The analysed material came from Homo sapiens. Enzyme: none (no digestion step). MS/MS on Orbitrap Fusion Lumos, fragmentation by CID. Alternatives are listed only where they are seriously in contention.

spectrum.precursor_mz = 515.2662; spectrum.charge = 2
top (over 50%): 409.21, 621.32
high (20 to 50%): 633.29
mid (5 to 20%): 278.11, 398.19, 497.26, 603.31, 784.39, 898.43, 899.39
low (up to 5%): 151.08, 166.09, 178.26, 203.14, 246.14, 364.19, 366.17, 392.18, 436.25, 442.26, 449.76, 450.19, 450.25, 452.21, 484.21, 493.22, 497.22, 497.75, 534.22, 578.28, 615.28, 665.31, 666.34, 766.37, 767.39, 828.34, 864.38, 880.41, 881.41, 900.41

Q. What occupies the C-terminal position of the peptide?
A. L/I (leucine or isoleucine).

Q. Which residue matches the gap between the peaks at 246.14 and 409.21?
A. Gap of 163.07 observed, consistent with residue mass 163.06 for tyrosine (Y).

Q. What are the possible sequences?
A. VYTSGIYNI (prob. 99%)

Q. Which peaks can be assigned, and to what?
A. 246.14 y2, 278.11 int. YN, 364.19 b3, 392.18 y3-NH3, 409.21 y3, 603.31 b6-H2O, 621.32 b6, 666.34 y6, 766.37 b7-H2O, 767.39 y7, 784.39 b7, 880.41 b8-H2O, 881.41 b8-H2O isotope, 898.43 b8

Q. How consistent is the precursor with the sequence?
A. A theoretical m/z of 515.2662 puts the error at 0.0 ppm.